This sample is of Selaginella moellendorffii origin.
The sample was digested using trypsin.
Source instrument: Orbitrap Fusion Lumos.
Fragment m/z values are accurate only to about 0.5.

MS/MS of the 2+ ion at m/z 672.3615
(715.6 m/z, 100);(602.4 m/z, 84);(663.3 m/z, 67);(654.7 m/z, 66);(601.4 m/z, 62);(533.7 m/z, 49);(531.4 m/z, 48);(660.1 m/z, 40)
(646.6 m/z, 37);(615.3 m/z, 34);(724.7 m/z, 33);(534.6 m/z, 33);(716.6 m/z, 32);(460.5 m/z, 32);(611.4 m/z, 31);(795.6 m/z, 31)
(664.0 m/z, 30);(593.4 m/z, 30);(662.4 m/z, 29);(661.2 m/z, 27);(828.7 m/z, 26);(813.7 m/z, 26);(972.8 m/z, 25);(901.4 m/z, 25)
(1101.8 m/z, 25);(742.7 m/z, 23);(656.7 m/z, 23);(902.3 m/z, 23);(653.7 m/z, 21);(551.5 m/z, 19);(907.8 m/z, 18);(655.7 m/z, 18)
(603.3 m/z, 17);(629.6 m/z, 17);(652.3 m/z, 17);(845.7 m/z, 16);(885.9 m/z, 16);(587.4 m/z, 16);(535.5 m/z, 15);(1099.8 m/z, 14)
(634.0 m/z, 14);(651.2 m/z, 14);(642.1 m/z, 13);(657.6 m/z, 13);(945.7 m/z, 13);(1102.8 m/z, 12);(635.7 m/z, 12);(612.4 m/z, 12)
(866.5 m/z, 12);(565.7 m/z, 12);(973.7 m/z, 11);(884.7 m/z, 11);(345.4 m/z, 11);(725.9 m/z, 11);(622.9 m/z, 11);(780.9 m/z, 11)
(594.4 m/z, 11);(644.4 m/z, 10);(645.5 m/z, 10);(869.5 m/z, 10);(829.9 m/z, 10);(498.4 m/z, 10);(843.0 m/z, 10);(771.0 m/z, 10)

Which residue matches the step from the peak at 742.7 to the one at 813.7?
The two peaks differ by 71.0; this matches alanine (A), residue mass 71.0.

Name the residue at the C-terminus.
That is arginine (R).

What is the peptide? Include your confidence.
* EIEGSILAADGLR (confidence 0.99)

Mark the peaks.
345.4 y(3); 460.5 y(4); 531.4 y(5); 602.4 y(6); 715.6 y(7); 828.7 y(8); 972.8 y(10); 1101.8 y(11); 551.5 y(11)++; 629.6 b(6); 742.7 b(7); 813.7 b(8); 884.7 b(9); 498.4 b(5)-H2O; 795.6 b(8)-H2O; 663.3 p-H2O++; 603.3 y(6) M+1; 716.6 y(7) M+1; 829.9 y(8) M+1; 973.7 y(10) M+1; 1102.8 y(11) M+1